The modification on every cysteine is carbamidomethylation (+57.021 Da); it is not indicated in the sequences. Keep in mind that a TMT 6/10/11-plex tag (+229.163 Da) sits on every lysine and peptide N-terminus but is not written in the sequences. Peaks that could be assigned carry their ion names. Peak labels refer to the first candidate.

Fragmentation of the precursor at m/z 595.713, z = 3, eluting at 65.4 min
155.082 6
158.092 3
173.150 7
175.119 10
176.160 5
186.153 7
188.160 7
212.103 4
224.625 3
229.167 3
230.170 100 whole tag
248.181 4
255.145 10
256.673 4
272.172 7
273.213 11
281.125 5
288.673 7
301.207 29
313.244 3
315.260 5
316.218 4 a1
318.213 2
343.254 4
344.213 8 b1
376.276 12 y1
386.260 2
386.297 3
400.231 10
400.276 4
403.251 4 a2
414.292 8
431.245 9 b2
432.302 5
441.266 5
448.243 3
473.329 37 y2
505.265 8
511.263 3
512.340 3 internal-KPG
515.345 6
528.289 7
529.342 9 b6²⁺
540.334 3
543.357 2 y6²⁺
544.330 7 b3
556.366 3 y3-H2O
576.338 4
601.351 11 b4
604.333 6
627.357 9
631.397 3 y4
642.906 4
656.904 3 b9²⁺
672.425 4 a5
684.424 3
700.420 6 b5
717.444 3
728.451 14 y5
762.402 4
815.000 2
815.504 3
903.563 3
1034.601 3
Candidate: NSLGVKPGTPK
P(correct): 99%
Alternative assignments: none in contention
Mods: only the fixed ones
Explained intensity: 48%
Bonds covered: 9 of 10
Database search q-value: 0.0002
From protein: Mitochondrial carrier protein (EMIHUDRAFT_455448, R1DIZ9)
Species: Emiliania huxleyi

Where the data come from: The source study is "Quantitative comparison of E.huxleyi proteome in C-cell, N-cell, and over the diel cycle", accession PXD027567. organism=Emiliania huxleyi. Digestion was done with trypsin. Fragmentation: HCD; instrument: Q Exactive HF.